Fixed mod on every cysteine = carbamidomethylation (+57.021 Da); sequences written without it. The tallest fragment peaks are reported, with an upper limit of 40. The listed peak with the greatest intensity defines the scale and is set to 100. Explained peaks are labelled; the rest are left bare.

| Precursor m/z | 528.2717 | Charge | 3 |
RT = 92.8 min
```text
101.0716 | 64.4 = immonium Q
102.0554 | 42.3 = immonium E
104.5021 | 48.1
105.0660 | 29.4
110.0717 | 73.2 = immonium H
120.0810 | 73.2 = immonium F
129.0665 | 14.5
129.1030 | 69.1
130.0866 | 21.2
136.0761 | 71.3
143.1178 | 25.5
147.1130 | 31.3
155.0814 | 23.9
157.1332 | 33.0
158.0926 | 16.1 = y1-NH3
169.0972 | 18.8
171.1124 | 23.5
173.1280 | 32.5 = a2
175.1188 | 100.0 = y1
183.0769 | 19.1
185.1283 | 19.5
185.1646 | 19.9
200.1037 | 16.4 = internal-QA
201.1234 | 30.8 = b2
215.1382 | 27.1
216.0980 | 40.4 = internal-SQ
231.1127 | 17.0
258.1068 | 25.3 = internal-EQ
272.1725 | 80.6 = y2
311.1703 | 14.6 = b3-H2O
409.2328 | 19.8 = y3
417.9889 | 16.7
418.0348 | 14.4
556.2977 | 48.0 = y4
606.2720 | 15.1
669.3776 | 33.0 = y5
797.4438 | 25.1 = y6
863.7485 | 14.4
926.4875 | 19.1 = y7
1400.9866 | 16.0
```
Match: LSQAEQEQIFHPR
Confidence in the match: very strong
Mods: none
Precursor mass error: +2.1 ppm
Matched intensity: 56%
Backbone bonds with an ion: 8 of 12
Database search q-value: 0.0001
Taxon: Bordetella bronchiseptica
Order not fixed by the main ion series: L1-S2, Q3-Q6

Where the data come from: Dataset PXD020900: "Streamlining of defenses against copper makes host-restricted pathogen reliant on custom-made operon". Organism of origin: Bordetella bronchiseptica. The protease used was trypsin. What were the spectra measured on? Q Exactive.